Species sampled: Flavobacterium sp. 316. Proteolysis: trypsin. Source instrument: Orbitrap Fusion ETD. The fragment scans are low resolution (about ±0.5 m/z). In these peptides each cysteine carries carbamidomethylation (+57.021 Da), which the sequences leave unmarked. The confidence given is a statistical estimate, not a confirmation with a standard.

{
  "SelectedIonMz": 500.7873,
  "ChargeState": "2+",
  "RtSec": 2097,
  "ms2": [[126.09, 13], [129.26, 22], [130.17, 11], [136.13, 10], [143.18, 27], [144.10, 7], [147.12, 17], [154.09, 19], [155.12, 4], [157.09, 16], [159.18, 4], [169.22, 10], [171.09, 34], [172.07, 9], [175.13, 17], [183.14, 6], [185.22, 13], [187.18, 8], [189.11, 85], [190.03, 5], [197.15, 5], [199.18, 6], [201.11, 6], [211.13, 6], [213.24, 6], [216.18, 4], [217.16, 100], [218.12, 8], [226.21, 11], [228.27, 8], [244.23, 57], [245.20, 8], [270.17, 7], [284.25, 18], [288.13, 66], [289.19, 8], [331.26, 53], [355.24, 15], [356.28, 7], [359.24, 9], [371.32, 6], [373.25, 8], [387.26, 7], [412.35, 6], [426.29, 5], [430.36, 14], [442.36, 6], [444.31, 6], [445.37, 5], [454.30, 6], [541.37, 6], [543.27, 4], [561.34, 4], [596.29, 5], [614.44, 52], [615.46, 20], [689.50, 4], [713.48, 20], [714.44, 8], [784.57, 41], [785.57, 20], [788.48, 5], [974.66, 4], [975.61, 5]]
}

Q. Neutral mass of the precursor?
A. The expression (m/z − 1.00728) × 2 evaluates to 999.560 Da.

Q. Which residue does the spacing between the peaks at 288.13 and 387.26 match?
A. Gap: 99.13 | Match: valine (V) | Residue mass: 99.07

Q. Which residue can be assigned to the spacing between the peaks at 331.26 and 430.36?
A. The gap is 99.10, which matches valine (V), residue mass 99.07.

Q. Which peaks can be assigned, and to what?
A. 147.12: y1 | 244.23: y2 | 331.26: y3 | 430.36: y4 | 614.44: y6 | 713.48: y7 | 784.57: y8 | 217.16: b2 | 288.13: b3 | 387.26: b4 | 129.26: y1-H2O | 226.21: y2-H2O | 412.35: y4-H2O | 199.18: b2-H2O | 270.17: b3-H2O | 189.11: a2 | 359.24: a4 | 615.46: y6 isotope | 714.44: y7 isotope | 785.57: y8 isotope

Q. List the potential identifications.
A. {"SEAVLAVSPK": "very strong, 99%"}

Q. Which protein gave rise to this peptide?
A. ATP phosphoribosyltransferase (hisG, A0A444VYC7, Flavobacterium anhuiense), residues 179 to 188.

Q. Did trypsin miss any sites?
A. There are none.